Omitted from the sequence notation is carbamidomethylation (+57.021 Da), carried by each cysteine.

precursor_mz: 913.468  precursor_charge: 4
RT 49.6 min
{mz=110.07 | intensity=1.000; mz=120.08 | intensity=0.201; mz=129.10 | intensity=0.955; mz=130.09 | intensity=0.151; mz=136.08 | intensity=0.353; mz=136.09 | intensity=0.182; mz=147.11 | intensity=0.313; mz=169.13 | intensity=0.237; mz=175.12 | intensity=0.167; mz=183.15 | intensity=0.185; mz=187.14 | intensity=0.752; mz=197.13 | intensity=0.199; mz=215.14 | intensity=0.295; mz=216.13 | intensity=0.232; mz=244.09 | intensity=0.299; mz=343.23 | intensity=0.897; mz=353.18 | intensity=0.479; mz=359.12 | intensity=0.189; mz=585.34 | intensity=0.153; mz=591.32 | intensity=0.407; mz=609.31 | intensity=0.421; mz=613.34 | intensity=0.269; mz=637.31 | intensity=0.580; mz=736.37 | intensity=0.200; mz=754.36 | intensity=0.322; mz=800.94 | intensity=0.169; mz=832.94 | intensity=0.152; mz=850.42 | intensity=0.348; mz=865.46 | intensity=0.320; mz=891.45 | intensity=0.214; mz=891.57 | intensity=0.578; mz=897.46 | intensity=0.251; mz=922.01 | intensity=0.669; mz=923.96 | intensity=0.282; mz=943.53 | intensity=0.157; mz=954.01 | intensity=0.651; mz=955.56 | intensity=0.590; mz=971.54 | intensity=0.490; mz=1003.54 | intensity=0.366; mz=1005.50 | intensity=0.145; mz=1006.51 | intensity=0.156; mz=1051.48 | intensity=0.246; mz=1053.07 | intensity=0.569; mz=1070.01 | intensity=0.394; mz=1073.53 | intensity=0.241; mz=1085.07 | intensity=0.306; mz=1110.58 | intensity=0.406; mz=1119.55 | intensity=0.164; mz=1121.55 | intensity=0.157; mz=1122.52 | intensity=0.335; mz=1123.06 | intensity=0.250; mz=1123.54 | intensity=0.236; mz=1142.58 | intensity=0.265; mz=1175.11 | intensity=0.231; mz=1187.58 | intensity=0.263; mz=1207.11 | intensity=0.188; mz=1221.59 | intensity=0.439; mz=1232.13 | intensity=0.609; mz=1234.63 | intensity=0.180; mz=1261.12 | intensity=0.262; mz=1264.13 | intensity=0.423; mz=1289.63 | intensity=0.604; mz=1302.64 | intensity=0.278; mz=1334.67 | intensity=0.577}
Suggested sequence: not identified
Measured neutral mass: 3649.843 Da

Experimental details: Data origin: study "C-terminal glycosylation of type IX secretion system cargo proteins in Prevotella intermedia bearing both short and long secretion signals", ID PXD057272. The biological material was derived from Prevotella intermedia ATCC 25611 = DSM 20706. Peptides were produced with trypsin as the protease. The measurements were made on Orbitrap Fusion Lumos.